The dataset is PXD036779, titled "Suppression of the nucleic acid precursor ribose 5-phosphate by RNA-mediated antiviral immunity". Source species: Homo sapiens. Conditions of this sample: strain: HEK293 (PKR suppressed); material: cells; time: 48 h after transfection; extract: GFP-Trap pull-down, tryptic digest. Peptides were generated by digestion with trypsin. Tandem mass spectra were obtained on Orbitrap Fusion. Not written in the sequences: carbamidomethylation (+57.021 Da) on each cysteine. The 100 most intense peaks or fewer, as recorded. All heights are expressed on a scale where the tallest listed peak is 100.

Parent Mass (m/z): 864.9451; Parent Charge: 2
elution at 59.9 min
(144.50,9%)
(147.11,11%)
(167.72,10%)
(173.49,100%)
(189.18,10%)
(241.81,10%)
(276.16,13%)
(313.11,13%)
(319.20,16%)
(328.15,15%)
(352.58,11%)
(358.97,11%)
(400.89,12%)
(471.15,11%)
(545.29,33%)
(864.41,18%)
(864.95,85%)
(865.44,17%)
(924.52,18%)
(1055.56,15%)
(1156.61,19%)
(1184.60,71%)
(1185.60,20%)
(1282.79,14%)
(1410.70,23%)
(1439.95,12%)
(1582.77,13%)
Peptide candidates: {"SPVRELLEMEPETAK": 0.90}
Mods: none
Molecular formula: C74H125N19O26S
Precursor error: -0.4 ppm
Explained intensity: 58%
Bond coverage: 5 of 14
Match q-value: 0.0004
From protein: Endoribonuclease Dicer (DICER1, Q9UPY3)
Residues: 1852-1866
Species: Homo sapiens
Measured neutral mass: 1727.876 Da
Residues whose order the peaks leave open: S1-E8, P11-E12, T13-A14
Interpreted peaks: 864.95 p^2+; 1184.60 b_10; 545.29 y_5; 1410.70 b_12; 1185.60 b_10 isotope; 1156.61 a_10; 924.52 b_8; 865.44 p^2+ isotope; 319.20 y_3; 1055.56 b_9; 328.15 internal PET; 1582.77 b_14; 147.11 y_1